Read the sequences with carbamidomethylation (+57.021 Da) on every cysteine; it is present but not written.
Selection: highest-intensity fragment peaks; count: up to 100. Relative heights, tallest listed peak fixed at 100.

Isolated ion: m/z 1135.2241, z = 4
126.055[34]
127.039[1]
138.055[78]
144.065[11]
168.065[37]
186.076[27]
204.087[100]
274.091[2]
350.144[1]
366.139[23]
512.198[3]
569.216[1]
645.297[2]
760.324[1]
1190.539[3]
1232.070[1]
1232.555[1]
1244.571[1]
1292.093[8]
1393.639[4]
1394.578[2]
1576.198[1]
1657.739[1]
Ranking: no peptide assigned

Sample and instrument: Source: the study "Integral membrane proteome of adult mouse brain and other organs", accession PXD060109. The biological source of the sample is Mus musculus. The sample: genotype: wild type; material: forebrain; extract: integral membrane fraction (carbonate-extracted); time: adult. Digestion was done with trypsin.